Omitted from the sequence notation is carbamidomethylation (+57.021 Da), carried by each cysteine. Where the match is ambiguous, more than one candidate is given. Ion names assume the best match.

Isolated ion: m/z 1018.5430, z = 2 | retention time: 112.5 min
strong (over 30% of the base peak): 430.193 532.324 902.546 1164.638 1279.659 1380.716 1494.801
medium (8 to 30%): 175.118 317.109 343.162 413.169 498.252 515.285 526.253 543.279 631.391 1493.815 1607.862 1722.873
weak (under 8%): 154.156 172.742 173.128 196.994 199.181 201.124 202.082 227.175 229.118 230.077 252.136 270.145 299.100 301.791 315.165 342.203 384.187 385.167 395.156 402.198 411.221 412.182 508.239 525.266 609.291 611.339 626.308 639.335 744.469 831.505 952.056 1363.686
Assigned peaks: a2+ = 173.128 | y1+ = 175.118 | internal LI-CO = 199.181 | b2+ = 201.124 | internal SN = 202.082 | internal LI = 227.175 | internal DL = 229.118 | internal ND = 230.077 | internal SND-H2O = 299.100 | b3+ = 315.165 | internal SND = 317.109 | internal DLI = 342.203 | internal NDL = 343.162 | a4+ = 402.198 | b4-H2O+ = 412.182 | b4-NH3+ = 413.169 | b4+ = 430.193 | a5+ = 515.285 | b5-H2O+ = 525.266 | b5-NH3+ = 526.253 | y4+ = 532.324 | b5+ = 543.279 | y5+ = 631.391 | b6-NH3+ = 639.335 | y6+ = 744.469 | y7+ = 831.505 | y8+ = 902.546 | y10+ = 1164.638 | y11+ = 1279.659 | y12-NH3+ = 1363.686 | y12+ = 1380.716 | y13+ = 1493.815
Leading candidate: ISNDLITDFDASLVPFLR
P(correct): 99%
Also possible: none
Modified residues: none; Formula: C93H146N22O29; Monoisotopic mass: 2035.0626 Da; Mass error: +4.3 ppm; Matched intensity: 81%; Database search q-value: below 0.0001; Protein's organism: Sordaria macrospora; Measured neutral mass: 2035.071 Da

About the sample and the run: Species: Sordaria macrospora. Sample conditions: strain: R19027 (wild type); genotype: wild type; genome: PRJNA391581; material: mycelium; time: 7 days; medium: BMM liquid medium; method: trypsin digestion, pH 8. The proteins were cleaved with trypsin.